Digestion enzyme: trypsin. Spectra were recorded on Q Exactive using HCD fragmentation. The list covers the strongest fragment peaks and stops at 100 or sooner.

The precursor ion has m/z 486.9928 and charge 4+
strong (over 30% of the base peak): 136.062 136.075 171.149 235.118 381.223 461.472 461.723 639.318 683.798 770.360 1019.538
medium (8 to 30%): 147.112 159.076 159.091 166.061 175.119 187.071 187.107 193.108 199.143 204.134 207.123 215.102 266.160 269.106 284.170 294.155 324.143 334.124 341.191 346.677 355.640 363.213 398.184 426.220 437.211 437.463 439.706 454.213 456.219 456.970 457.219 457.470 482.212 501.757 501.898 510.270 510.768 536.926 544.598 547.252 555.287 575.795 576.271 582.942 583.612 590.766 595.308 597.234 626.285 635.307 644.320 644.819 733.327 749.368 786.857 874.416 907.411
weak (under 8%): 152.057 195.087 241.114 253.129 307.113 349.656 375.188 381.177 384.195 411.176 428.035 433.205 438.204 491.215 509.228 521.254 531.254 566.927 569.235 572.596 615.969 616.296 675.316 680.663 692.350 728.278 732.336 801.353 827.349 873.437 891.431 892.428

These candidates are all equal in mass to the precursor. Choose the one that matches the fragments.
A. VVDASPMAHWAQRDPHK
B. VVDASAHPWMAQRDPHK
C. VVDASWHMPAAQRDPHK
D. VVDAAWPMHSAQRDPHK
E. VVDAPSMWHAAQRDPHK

Pick C, VVDASWHMPAAQRDPHK.

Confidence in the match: near certain, 99%
Fragment matches:
- 147.112: y1
- 159.091: immonium W
- 171.149: a2
- 199.143: b2
- 266.160: y2-H2O
- 284.170: y2
- 363.213: y3-H2O
- 381.223: y3
- 384.195: y10(3+)
- 411.176: int(SWH)
- 426.220: y7(2+)
- 482.212: int(ASWH)
- 501.757: y9-NH3(2+)
- 510.270: y9(2+)
- 544.598: y14(3+)
- 575.795: y10(2+)
- 582.942: y15(3+)
- 615.969: y16(3+)
- 635.307: y11-H2O(2+)
- 639.318: int(PAAQRD)
- 644.320: y11(2+)
- 644.819: y11(2+)+i
- 1019.538: y9